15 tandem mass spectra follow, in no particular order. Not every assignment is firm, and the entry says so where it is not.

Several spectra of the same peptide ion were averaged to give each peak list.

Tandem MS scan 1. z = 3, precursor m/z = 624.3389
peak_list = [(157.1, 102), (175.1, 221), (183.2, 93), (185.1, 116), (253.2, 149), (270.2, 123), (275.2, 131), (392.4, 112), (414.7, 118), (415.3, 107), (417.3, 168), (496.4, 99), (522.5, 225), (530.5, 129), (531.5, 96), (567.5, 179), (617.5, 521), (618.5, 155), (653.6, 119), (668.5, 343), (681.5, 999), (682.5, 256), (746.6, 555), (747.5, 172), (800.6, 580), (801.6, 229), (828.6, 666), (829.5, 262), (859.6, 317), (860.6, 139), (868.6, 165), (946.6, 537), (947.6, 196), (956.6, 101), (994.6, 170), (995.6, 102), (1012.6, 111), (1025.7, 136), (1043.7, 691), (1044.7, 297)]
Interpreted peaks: 681.5 b6+, 1043.7 y9+, 828.6 b7+, 800.6 a7+, 746.6 y6+, 946.6 y8+, 617.5 y5+, 859.6 y7+, 1044.7 y9+ isotope, 829.5 b7+ isotope, 682.5 b6+ isotope, 522.5 y9++, 175.1 y1+, 947.6 y8+ isotope, 567.5 b5+, 747.5 y6+ isotope, 994.6 b9-H2O+, 417.3 y3+, 618.5 y5+ isotope, 253.2 b2-NH3+, 860.6 y7+ isotope, 1025.7 y9-H2O+, 530.5 y4+, 270.2 b2+, 1012.6 b9+, 157.1 y1-H2O+, 995.6 b9-H2O+ isotope, 496.4 b4+
Rank 1: IRPEANFPSLESLIER
Est. probability: 99%
Order not fixed by the main ion series: I1-R2, P3-E4, I14-E15

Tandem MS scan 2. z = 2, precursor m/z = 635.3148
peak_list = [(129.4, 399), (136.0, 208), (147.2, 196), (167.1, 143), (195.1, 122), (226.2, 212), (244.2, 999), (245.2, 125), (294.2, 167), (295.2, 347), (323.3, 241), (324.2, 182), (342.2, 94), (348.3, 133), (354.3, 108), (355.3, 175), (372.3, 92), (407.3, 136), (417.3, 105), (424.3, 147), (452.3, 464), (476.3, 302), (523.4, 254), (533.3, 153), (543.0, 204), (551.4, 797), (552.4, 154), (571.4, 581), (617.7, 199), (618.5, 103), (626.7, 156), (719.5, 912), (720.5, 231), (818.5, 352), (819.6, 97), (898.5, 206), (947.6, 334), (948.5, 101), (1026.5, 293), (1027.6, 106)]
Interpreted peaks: 244.2 y2+, 719.5 y6+, 551.4 b6+, 571.4 y10++, 452.3 b5+, 818.5 y7+, 295.2 a4+, 947.6 y8+, 1026.5 b10+, 523.4 a6+, 323.3 b4+, 720.5 y6+ isotope, 226.2 y2-H2O+, 898.5 b9+, 543.0 y9++, 147.2 y1+, 355.3 y3-NH3+, 626.7 precursor-H2O++, 552.4 b6+ isotope, 533.3 b6-H2O+, 424.3 a5+, 354.3 y3-H2O+, 1027.6 b10+ isotope, 948.5 y8+ isotope, 819.6 y7+ isotope, 372.3 y3+
Rank 1: GAGHEVPSYQPK
Est. probability: 99%
Order not fixed by the main ion series: G1-A2, P7-Y9

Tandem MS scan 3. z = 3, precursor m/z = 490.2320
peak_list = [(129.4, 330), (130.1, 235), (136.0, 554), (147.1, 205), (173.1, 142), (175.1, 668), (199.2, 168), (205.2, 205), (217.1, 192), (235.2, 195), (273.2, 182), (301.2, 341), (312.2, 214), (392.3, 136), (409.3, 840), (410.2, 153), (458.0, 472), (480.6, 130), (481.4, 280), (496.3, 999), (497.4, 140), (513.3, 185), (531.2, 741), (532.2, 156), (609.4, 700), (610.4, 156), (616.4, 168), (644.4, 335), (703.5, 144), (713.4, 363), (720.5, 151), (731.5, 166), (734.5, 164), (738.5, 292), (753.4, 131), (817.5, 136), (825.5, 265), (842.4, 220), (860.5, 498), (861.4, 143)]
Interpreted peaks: 496.3 y4+, 409.3 y3+, 531.2 b4+, 609.4 y5+, 175.1 y1+, 136.0 immonium Y, 860.5 b7+, 713.4 b6-H2O+, 301.2 b2+, 644.4 b5+, 738.5 y6+, 825.5 y7+, 842.4 b7-H2O+, 312.2 y2+, 205.2 y3++, 513.3 b4-H2O+, 273.2 a2+, 616.4 a5+, 731.5 b6+, 532.2 b4+ isotope, 610.4 y5+ isotope, 410.2 y3+ isotope, 720.5 y6-H2O+, 861.4 b7+ isotope, 497.4 y4+ isotope, 392.3 y3-NH3+
Rank 1: HYN[+0.9840]DISELSPHR
Est. probability: 99%
Order not fixed by the main ion series: H1-Y2, N3-D4

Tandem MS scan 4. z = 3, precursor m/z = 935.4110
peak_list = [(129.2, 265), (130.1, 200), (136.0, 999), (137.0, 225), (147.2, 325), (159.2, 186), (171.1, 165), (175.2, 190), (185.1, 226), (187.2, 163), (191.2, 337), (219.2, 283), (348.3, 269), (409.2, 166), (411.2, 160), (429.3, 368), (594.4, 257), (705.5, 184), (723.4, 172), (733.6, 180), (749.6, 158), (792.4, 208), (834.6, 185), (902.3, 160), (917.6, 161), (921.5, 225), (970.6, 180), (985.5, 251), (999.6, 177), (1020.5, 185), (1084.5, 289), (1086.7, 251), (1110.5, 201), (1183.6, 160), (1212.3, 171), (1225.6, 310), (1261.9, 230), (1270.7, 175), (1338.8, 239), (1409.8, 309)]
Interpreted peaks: 136.0 immonium Y, 191.2 a2+, 147.2 y1+, 1084.5 y9+, 219.2 b2+, 129.2 y1-H2O+, 594.4 y5+, 985.5 y8+, 1270.7 y11+, 1212.3 y21++, 409.2 y3+, 1183.6 y10+
Rank 1: FAYGFDTYFGHEVSVVEM[+15.9949]DGQFDK
Est. probability: 90%
Order not fixed by the main ion series: F1-A2, G4-V13, E17-D19, G20-Q21, F22-D23

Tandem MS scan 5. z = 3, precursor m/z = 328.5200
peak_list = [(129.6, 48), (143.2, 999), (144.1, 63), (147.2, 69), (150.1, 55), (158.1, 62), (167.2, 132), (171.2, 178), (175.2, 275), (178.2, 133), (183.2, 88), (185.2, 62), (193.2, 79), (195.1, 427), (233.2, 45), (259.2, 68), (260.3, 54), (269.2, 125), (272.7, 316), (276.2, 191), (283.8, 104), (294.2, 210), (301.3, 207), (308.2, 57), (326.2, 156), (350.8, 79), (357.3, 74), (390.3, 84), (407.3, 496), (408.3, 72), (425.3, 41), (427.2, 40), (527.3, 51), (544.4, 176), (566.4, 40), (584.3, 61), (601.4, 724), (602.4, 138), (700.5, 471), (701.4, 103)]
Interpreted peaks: 143.2 a2+, 601.4 y5+, 407.3 y3+, 700.5 y6+, 272.7 y4++, 175.2 y1+, 301.3 y5++, 276.2 y2+, 171.2 b2+, 544.4 y4+, 602.4 y5+ isotope, 701.4 y6+ isotope, 183.2 b4-H2O++, 390.3 y3-NH3+, 350.8 y6++, 408.3 y3+ isotope, 259.2 y2-NH3+, 158.1 y1-NH3+, 584.3 y5-NH3+, 527.3 y4-NH3+
Rank 1: IGIVGHMTR
Est. probability: 99%
Order not fixed by the main ion series: I1-G2

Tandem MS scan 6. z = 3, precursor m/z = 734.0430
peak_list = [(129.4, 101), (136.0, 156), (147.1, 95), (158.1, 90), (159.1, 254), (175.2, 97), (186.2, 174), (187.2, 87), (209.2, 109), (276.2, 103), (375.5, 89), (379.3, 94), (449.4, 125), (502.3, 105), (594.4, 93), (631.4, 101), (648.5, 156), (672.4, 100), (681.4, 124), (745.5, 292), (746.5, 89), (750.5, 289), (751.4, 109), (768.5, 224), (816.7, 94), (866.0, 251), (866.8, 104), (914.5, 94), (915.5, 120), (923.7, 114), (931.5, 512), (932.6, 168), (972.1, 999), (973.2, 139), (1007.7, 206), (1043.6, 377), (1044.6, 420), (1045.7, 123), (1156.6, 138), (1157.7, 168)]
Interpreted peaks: 931.5 y7+, 1044.6 y8+, 1043.6 b11+, 745.5 y6+, 750.5 b9-H2O+, 159.1 immonium W, 768.5 b9+, 1157.7 y9+, 932.6 y7+ isotope, 1156.6 b12+, 449.4 b10-H2O++, 681.4 b8+, 1045.7 y8+ isotope, 915.5 b10+, 209.2 b2+, 751.4 b9-H2O+ isotope, 502.3 y4+, 631.4 y5+, 147.1 y1+, 379.3 b4+, 914.5 y7-NH3+, 594.4 b7+, 746.5 y6+ isotope
Rank 1: HAAVGTGSSFQILWNENQLK
Est. probability: 99%
Order not fixed by the main ion series: H1-A2, A3-V4, G5-G7, N17-L19

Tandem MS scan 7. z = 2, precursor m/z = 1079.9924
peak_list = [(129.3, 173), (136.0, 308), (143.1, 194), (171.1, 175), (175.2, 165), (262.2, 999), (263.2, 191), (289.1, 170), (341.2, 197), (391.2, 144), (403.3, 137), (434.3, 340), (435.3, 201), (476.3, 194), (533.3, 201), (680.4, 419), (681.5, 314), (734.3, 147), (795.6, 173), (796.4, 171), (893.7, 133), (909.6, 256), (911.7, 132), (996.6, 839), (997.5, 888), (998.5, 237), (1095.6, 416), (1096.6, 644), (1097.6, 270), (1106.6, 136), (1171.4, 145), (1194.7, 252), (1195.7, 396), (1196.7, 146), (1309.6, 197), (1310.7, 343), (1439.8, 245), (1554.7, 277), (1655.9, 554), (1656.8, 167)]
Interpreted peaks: 262.2 y2+, 997.5 y9+, 1096.6 y10+, 1655.9 y15+, 680.4 y6+, 1195.7 y11+, 1310.7 y12+, 434.3 y4+, 136.0 immonium Y, 1554.7 y14+, 1097.6 y10+ isotope, 1439.8 y13+, 998.5 y9+ isotope, 533.3 y5+, 341.2 b4+, 476.3 a5+, 143.1 a2+, 171.1 b2+, 795.6 y7+, 1656.8 y15+ isotope, 175.2 y1+, 1196.7 y11+ isotope
Rank 1: GILGYTDEDVVSN[+0.9840]DFVGDSR
Est. probability: 99%
Order not fixed by the main ion series: G1-I2, L3-G4, S12-N13, G17-D18

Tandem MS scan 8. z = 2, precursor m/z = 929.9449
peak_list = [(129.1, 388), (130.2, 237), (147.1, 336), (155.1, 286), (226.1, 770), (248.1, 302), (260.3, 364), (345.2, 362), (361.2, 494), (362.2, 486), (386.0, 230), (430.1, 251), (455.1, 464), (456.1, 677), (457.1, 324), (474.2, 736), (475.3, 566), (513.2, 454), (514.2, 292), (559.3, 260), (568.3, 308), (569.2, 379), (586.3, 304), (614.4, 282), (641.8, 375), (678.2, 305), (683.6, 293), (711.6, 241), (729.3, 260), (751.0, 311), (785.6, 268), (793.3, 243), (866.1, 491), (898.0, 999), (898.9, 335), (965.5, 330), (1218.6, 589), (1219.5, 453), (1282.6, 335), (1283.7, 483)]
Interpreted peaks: 226.1 b3+, 474.2 y4+, 129.1 y1-H2O+, 641.8 y12++, 260.3 y2+, 345.2 a4+, 147.1 y1+, 1282.6 y12+, 751.0 b15++, 678.2 y6+, 155.1 b2+, 559.3 b6-H2O+, 430.1 b5+, 793.3 y7+
Rank 1: GPAFGM[+15.9949]PGVHVDGM[+15.9949]DVLK
Est. probability: 99%
Order not fixed by the main ion series: G1-P2, F4-G5, P7-V11, G13-M14

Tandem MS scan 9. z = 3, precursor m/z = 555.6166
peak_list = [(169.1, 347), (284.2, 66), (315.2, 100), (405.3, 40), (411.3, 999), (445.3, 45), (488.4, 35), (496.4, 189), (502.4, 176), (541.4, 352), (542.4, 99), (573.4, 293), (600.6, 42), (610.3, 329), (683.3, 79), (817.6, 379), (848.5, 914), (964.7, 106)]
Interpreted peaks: 848.5 b7+, 817.6 y7+, 541.4 b5+, 573.4 y5+, 502.4 y4+, 964.7 y8+, 542.4 b5+ isotope, 683.3 b6-H2O+
Rank 1: KDPAEC[+57.0215]FFPAELIK
Est. probability: 90%
Order not fixed by the main ion series: K1-E5, F8-P9, E11-K14

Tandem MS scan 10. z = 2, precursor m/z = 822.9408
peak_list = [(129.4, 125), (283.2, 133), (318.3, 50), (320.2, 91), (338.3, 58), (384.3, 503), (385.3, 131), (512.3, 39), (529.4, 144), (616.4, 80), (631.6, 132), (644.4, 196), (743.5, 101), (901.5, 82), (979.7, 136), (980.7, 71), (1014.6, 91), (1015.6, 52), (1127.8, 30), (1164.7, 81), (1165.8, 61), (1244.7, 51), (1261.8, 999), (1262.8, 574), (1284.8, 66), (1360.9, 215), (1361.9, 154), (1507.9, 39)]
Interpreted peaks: 1261.8 y12+, 1262.8 y12+ isotope, 384.3 b3+, 1360.9 y13+, 1361.9 y13+ isotope, 979.7 y9+, 631.6 y12++, 385.3 b3+ isotope, 1164.7 y11+, 980.7 y9+ isotope, 1284.8 b12+, 1165.8 y11+ isotope, 1244.7 y12-NH3+, 1507.9 y14+
Rank 1: HFVPGQFVDVTGITK
Est. probability: 90%
Order not fixed by the main ion series: G5-Q6, F7-G12, I13-K15

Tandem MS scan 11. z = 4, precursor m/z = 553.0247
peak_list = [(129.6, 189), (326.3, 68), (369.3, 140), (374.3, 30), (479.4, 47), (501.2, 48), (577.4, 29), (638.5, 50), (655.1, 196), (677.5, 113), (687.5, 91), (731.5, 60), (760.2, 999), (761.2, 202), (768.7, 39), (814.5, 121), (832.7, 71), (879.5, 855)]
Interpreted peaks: 760.2 y13++, 655.1 y11++, 814.5 y7+, 677.5 y6+, 577.4 b10++
Rank 1: IEEGVYPLDHLEHDTTNVK
Est. probability: 90%
Order not fixed by the main ion series: I1-Y6, P7-L8, D9-H10, L11-E12, D14-K19

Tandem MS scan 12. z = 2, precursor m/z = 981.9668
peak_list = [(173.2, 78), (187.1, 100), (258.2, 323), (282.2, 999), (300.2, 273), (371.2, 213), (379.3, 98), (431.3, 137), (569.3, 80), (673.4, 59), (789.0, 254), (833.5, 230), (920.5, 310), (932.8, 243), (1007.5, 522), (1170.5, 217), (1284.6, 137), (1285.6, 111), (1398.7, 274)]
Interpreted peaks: 282.2 b3-H2O+, 1007.5 y9+, 920.5 y8+, 1398.7 y13+, 300.2 b3+, 833.5 y7+, 1170.5 y10+, 371.2 b4+, 431.3 y3+, 1284.6 y11+, 1285.6 y11+ isotope, 173.2 a2+
Rank 1: ISVAPPGGNYSSSNSNQQR
Est. probability: 99%
Order not fixed by the main ion series: I1-V3, S13-N16, Q17-R19

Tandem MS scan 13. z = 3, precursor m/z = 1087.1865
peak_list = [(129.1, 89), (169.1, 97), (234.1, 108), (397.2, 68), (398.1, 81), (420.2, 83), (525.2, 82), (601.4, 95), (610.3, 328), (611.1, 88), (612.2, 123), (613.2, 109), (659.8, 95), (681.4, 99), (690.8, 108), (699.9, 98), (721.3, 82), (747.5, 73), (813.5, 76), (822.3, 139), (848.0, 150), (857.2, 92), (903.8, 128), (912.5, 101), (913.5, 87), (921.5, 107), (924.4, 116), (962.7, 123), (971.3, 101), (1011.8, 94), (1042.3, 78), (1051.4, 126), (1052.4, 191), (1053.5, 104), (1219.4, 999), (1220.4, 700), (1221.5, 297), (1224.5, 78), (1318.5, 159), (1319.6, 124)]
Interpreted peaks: 1219.4 y12+, 1220.4 y12+ isotope, 610.3 y12++, 1052.4 b10+, 1318.5 y13+, 822.3 y8+, 1051.4 y10+, 1319.6 y13+ isotope, 612.2 b6+, 924.4 b9+, 234.1 y2+, 1053.5 b10+ isotope, 971.3 b19++, 699.9 b14++, 659.8 y13++, 1011.8 b20-H2O++, 857.2 b17++, 129.1 y1-H2O+, 420.2 y4+, 525.2 b5+, 721.3 y7+, 1224.5 b12+, 747.5 b15-H2O++
Rank 1: KPALDSPSQQGDSSIN[+0.9840]SEVVPATQTGDESVSK
Est. probability: 75%
Could also be: KPALDSPSQQ[+0.9840]GDSSINSEVVPATQTGDESVSK (10%)
The peaks do not settle the modification site.

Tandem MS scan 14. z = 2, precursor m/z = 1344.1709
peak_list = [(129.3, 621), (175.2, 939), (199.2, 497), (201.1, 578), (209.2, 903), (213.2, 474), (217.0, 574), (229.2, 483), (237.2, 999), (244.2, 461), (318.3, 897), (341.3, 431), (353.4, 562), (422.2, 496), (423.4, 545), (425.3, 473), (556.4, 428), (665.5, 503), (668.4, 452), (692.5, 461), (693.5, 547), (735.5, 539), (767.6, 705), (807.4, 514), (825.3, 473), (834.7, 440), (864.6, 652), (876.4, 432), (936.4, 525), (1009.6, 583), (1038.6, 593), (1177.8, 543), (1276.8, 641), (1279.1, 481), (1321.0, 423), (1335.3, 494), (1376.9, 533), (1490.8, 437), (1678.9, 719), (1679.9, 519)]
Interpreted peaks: 237.2 b2+, 175.2 y1+, 209.2 a2+, 318.3 b3-H2O+, 1678.9 y15+, 767.6 b7+, 864.6 y7+, 1276.8 y11+, 1009.6 b9+, 1177.8 y10+, 735.5 y6+, 1679.9 y15+ isotope, 1335.3 precursor-H2O++, 668.4 b6+, 1490.8 y13+
Rank 1: HVVFGQVLEGMDVVSLIESQETDR
Est. probability: 90%
Order not fixed by the main ion series: H1-V2, V3-Q6, L8-E9, G10-M11, D12-V13, S15-I17, S19-D23

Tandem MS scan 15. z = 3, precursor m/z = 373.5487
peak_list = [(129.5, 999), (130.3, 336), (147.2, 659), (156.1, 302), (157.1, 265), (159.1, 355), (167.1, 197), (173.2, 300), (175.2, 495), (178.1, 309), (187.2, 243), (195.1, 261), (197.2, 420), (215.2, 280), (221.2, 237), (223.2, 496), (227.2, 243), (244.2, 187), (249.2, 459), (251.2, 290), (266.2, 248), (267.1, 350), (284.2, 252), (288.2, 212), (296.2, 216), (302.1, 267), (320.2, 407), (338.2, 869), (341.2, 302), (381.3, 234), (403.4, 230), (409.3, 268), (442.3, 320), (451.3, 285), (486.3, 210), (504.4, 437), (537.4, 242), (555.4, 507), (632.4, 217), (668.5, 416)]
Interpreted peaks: 147.2 y1+, 555.4 y5+, 668.5 y6+, 442.3 y4+, 341.2 y3+, 451.3 b4+, 409.3 b8-H2O++, 284.2 y2+, 266.2 y2-H2O+, 403.4 y7++, 296.2 b3-H2O+, 167.1 b2-H2O+
Rank 1: IAEHILTGHK
Est. probability: 99%
Order not fixed by the main ion series: I1-E3

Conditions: The sample was sourced from Zea mays. The experiment used HCD for fragmentation. Fragment masses are of low resolution, good to about 0.5 m/z.